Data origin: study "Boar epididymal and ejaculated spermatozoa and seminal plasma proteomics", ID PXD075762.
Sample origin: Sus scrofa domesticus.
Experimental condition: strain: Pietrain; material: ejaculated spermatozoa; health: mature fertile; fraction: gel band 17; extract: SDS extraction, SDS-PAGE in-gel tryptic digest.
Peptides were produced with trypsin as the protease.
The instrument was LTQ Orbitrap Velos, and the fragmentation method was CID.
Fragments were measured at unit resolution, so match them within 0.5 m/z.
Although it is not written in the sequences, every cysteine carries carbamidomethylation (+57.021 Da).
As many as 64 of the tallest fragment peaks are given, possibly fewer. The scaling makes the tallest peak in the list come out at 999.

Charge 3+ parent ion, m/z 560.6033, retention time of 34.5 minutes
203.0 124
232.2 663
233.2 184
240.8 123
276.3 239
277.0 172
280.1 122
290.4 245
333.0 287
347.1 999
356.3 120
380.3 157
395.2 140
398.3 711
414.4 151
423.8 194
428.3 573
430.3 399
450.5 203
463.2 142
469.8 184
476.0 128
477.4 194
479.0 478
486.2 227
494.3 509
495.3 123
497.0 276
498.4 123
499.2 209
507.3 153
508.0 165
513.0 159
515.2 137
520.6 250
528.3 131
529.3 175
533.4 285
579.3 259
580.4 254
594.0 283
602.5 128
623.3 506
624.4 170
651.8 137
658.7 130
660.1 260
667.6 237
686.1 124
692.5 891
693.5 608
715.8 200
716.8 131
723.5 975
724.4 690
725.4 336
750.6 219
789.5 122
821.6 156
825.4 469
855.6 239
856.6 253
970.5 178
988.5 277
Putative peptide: HRWVIYTTEM[Oxidation]N[Deamidated]GR [0.98]
Modifications: oxidation on M10 and deamidation on N11 | Elemental formula: C73H110N22O22S | Monoisotopic mass: 1678.7886 Da | Precursor mass error: -0.3 ppm | Share of listed intensity explained: 39% | Bond coverage: 9 of 12 | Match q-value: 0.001 | Observed mass: 1678.788 Da
Peak annotations: 232.2 -> y2, 240.8 -> b3++, 290.4 -> b4++, 347.1 -> y3 or b5++, 428.3 -> b6++, 463.2 -> b3-NH3, 479.0 -> b7++, 494.3 -> y4, 495.3 -> y4 isotope, 529.3 -> b8++, 579.3 -> b4, 594.0 -> b9++, 623.3 -> y5, 624.4 -> y5 isotope, 667.6 -> b10++, 692.5 -> b5, 825.4 -> y7, 988.5 -> y8